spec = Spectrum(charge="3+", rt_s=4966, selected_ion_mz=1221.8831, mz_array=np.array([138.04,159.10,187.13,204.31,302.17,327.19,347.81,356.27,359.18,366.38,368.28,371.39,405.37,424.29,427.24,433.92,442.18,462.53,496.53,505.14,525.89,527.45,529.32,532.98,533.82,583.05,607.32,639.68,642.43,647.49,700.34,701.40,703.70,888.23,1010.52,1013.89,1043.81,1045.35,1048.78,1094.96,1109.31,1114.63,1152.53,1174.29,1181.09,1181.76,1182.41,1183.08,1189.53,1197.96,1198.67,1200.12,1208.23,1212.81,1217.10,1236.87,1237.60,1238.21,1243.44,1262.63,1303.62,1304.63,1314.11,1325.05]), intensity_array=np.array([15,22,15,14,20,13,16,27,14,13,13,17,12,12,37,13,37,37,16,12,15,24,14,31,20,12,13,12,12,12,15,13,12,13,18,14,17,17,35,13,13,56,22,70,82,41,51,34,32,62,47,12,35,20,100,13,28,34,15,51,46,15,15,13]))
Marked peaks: y3 (359.18); y5 (529.32); y6 (642.43); y20^2 (1094.96); y21^2 (1152.53); y22^2 (1181.09); y23^2 (1237.60); b2 (187.13); b3 (302.17); b5 (532.98); b8 (888.23); b11 (1189.53); a2 (159.10); b24^2 or y24^2 (1303.62)
Suggested sequence: DADC(+57.02)APEEAVMIGDDC(+57.02)RDDVDGAQNIGMLGILVK at M+1 (very low, 35%)
Measured neutral mass: 3662.627 Da (M+1 peak)

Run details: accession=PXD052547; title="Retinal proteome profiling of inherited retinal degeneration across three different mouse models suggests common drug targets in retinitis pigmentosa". Derived from Mus musculus. Recorded for this sample: material: retina; genotype: RhoP23H/WT heterozygous; health: retinitis pigmentosa model (autosomal dominant). The digesting enzyme was trypsin. How were the spectra acquired? On Orbitrap Fusion Lumos, using HCD. Fragments were measured at unit resolution, so match them within 0.5 m/z.